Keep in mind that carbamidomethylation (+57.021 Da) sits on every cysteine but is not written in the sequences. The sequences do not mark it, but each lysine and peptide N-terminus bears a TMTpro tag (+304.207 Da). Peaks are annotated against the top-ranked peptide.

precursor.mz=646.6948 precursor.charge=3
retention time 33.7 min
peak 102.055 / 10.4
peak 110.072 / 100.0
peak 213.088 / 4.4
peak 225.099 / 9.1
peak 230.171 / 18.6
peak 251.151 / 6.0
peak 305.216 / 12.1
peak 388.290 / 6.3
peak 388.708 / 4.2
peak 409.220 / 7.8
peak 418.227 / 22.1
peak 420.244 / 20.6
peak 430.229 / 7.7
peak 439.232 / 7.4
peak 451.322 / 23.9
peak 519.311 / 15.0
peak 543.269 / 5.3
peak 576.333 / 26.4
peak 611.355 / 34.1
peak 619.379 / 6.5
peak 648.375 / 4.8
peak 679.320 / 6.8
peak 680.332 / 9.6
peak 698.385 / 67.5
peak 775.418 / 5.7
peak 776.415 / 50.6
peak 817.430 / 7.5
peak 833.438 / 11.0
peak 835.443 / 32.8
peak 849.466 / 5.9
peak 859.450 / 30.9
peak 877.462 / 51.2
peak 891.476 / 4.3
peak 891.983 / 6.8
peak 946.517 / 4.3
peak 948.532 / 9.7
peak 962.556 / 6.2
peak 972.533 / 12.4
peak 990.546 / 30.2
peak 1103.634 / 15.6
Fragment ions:
102.055  E immonium
110.072  H immonium
225.099  int(HS)
251.151  int(LH)
305.216  cleaved tag
409.220  y4-H2O²⁺
418.227  y4²⁺
420.244  b1
451.322  y1
519.311  b2
576.333  b3
611.355  y2
698.385  y3
776.415  b5
817.430  y4-H2O
835.443  y4
849.466  a6
859.450  b6-H2O
877.462  b6
948.532  y5
962.556  a7
972.533  b7-H2O
990.546  b7
1103.634  b8
Suggested sequence: DVGAETLLHSCK, 0.99
Monoisotopic mass: 1937.0537 Da; Share of listed intensity explained: 84%; Backbone bonds with an ion: 10 of 11; Protein's organism: Mus musculus; Neutral mass: 1937.063 Da; Residues the ladder does not order: A4-E5

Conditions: The sample was obtained from Mus musculus. The sample: material: medial prefrontal cortex. The enzyme used for digestion was trypsin. The peptides were measured on Orbitrap Fusion Lumos.